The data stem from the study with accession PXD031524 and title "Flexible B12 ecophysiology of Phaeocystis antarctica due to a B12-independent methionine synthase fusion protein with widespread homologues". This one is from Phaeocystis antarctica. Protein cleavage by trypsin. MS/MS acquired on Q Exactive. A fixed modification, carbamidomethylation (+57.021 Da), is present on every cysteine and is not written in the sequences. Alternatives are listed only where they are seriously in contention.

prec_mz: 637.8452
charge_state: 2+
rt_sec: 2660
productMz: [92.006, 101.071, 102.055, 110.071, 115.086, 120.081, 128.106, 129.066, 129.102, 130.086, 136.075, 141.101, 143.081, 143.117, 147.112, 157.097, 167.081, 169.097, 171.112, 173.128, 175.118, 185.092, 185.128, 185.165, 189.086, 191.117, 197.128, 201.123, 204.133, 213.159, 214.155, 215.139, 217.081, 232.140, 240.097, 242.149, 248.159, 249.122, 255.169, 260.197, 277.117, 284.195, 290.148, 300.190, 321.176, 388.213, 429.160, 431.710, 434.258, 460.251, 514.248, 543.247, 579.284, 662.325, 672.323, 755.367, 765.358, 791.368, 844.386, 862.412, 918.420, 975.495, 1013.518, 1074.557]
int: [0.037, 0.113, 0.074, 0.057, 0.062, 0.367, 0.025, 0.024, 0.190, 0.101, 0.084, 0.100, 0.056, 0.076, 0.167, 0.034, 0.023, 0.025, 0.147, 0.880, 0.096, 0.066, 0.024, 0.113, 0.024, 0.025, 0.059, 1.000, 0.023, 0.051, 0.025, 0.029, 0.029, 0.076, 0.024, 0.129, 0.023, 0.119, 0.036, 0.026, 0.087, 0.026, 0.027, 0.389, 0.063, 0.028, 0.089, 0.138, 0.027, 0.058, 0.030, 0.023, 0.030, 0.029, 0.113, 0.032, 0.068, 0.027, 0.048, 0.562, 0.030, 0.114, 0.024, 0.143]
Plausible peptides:
#1 TVVLPSEDLSSK (confidence 0.99)
Chemical formula: C55H95N13O21
Mass error: -0.5 ppm
Bond coverage: 7 of 11
Protein's organism: Phaeocystis antarctica
Neutral mass: 1273.676 Da
Cleavage: one end was not made by the enzyme
Peaks accounted for:
mz,ion
147.112,y1
321.176,y3
434.258,y4
765.358,y7
862.412,y8
431.710,y8++
975.495,y9
1074.557,y10
201.123,b2
300.190,b3
129.102,y1-H2O
130.086,y1-NH3
173.128,a2
157.097,internal PS-CO
167.081,internal PS-H2O
185.092,internal PS
185.165,internal VL-CO
189.086,internal SE-CO
213.159,internal VL
217.081,internal SE
429.160,internal PSED
102.055,imm E